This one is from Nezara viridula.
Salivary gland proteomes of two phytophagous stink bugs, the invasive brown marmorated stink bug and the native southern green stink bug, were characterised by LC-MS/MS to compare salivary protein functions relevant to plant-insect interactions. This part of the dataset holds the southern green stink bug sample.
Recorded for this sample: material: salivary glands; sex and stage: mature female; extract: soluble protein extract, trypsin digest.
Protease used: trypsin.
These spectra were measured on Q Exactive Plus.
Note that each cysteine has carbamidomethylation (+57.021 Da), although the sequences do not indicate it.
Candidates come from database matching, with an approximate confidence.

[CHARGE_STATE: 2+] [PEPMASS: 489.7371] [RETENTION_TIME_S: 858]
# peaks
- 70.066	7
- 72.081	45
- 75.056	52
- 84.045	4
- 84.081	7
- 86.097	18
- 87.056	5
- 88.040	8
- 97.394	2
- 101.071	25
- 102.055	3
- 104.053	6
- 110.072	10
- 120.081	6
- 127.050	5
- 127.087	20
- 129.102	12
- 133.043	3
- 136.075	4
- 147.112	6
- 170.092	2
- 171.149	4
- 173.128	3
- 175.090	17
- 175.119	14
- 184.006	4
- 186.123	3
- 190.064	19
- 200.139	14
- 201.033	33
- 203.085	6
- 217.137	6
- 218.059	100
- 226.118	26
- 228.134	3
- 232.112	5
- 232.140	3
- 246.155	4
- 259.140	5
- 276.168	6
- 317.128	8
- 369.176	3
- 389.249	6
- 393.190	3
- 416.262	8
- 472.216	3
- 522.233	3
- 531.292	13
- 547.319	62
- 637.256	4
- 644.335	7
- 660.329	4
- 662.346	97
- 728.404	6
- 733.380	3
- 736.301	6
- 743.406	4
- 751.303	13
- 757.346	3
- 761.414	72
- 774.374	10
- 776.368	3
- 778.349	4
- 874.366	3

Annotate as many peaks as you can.
175.12 (y1), 276.17 (y2), 389.25 (y3), 547.32 (y5), 662.35 (y6), 761.41 (y7), 218.06 (b2), 317.13 (b3), 259.14 (y2-NH3), 644.34 (y6-H2O), 743.41 (y7-H2O), 190.06 (a2), 72.08 (Imm-V), 86.10 (Imm-L/I), 88.04 (Imm-D), 133.04 (Imm-C(cam))

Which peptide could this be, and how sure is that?
GCVDGTITR (99%)

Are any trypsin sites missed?
None were missed.